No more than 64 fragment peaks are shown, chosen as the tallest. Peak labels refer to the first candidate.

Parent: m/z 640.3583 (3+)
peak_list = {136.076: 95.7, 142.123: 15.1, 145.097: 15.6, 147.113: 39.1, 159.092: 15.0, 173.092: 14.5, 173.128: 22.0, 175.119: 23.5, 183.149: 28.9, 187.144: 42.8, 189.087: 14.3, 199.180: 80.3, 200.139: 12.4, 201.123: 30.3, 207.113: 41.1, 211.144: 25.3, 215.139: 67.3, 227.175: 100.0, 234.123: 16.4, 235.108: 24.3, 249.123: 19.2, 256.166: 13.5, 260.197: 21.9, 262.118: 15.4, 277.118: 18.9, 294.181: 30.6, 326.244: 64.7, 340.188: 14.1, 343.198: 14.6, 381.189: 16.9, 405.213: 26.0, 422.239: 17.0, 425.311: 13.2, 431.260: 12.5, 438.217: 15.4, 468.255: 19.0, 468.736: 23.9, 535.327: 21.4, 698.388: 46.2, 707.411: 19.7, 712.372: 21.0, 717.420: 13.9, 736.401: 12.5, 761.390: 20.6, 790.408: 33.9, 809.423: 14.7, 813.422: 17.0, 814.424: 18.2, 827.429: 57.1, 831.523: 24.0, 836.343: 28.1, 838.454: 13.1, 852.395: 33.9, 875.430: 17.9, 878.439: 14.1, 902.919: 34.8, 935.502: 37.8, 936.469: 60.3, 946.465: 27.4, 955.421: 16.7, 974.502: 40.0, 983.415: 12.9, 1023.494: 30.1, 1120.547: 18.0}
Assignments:
mz,ion
227.175,b2
199.180,a2
147.113,y1
790.408,y14 2+
712.372,y6
813.422,y7
Best match: LLLPLEEGLQTNNLHSK (90%)
Mods: none; Chemical formula: C85H143N23O27; Calculated monoisotopic mass: 1918.0524 Da; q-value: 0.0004; From protein: Kinase, NEK (GL50803_0016839, A8BTJ5); Neutral mass: 1918.053 Da

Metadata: Organism(s): Giardia lamblia ATCC 50803. Recorded for this sample: material: trophozoite cells; medium: TYI-S-33; strain: WB-C6; genotype: parental, metronidazole sensitive. Proteolysis was carried out with trypsin. Instrument: Q Exactive Plus; fragmentation: HCD.